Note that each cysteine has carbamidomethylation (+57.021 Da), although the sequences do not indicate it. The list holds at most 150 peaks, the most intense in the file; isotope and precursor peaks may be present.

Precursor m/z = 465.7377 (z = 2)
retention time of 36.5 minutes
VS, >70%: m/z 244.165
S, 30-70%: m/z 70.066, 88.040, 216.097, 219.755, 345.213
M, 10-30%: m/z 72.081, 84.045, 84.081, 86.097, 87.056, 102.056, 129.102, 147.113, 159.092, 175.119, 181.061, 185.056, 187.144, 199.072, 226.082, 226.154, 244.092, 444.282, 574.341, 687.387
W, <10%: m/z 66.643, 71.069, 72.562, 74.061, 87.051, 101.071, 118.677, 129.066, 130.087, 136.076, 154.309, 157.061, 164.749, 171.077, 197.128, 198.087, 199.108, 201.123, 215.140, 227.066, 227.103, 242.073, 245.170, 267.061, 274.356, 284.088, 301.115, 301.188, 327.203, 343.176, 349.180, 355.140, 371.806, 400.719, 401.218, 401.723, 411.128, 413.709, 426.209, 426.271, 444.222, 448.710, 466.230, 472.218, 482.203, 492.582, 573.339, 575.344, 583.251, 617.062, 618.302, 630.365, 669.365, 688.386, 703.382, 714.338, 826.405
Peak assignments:
- 147.11: y1
- 244.17: y2
- 345.21: y3
- 444.28: y4
- 630.37: y5
- 687.39: y6
- 244.09: b2
- 301.12: b3
- 129.10: y1-H2O
- 130.09: y1-NH3
- 226.15: y2-H2O
- 327.20: y3-H2O
- 426.27: y4-H2O
- 226.08: b2-H2O
- 227.07: b2-NH3
- 284.09: b3-NH3
- 87.06: a1
- 216.10: a2
- 199.11: int TP
- 201.12: int VT
- 343.18: int GWV
- 444.22: int GWVT
- 472.22: int EGWV
- 70.07: Imm-P
- 72.08: Imm-V
- 74.06: Imm-T
- 84.05: Imm-E-H2O
- 84.08: Imm-K-NH3
- 102.06: Imm-E
- 159.09: Imm-W
- 71.07: Imm-P isotope
- 245.17: y2 isotope
- 688.39: y6 isotope
Peptide: NEGWVTPK (prob. 0.99)
Modifications: none
Chemical formula: C42H63N11O13
Monoisotopic mass: 929.4607 Da
Precursor mass error: +0.2 ppm
Share of listed intensity explained: 62%
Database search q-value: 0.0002
Measured neutral mass: 929.461 Da

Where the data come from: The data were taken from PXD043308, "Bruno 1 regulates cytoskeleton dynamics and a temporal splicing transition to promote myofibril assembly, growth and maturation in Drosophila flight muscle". The sample was prepared from Drosophila melanogaster. Conditions of this sample: material: flight muscle. enzyme=trypsin. Instrument: Q Exactive HF (fragmentation by HCD).